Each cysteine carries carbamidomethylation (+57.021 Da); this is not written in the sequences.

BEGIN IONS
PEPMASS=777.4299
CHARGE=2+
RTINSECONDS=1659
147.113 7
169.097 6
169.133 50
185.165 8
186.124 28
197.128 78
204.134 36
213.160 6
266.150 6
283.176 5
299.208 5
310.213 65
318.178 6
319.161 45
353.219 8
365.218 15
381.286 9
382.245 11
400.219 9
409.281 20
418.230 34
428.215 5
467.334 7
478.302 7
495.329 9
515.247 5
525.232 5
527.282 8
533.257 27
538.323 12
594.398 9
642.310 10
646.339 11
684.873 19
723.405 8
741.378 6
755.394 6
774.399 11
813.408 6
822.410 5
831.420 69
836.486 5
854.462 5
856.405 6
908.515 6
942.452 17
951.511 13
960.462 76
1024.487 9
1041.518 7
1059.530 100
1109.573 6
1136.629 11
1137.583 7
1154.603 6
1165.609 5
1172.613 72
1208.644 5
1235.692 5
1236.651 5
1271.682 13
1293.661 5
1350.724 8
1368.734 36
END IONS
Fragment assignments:
y11: 1059.530
int. PV: 197.128
y10: 960.462
y12: 1172.613
y9: 831.420
int. PVI: 310.213
int. PV-CO: 169.133
y3: 319.161
y14: 1368.734
y2: 204.134
y4: 418.230
b2: 186.124
y5: 533.257
int. PVIV: 409.281
y14²⁺: 684.873
y10-H2O: 942.452
b4-NH3: 365.218
y13: 1271.682
int. PVIVE: 538.323
y6: 646.339
y8: 774.399
b4: 382.245
b12: 1136.629
b5: 495.329
y4-H2O: 400.219
b6: 594.398
b14: 1350.724
int. VI-CO: 185.165
a5: 467.334
b5-NH3: 478.302
y1: 147.113
y11-H2O: 1041.518
b2-NH3: 169.097
b3-NH3: 266.150
int. VI: 213.160
y9-H2O: 813.408
y12-H2O: 1154.603
b10: 908.515
b13: 1235.692
b3: 283.176
y5-H2O: 515.247
Call: GKPVIVEGGAIDVN[Deamidated]GK (prob. 99%)
Modifications: deamidation on N14; Elemental formula: C68H116N18O23; Calculated mass: 1552.8461 Da; Error: -0.5 ppm; Share of listed intensity explained: 87%; Cleavages seen: 13 of 15; From protein: Agmatine deiminase (Fjoh_3413, A5FED9); Taxon: Flavobacterium johnsoniae; Precursor neutral mass: 1552.845 Da; Stretches of unproven order: G1-K2, G9-A10

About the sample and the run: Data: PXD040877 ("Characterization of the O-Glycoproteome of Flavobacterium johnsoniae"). This sample is of Flavobacterium johnsoniae UW101 origin. The sample: strain: UW101; extract: SDS-PAGE gel bands, trypsin digest. Digestion enzyme: trypsin. Data acquired on Orbitrap Fusion Lumos.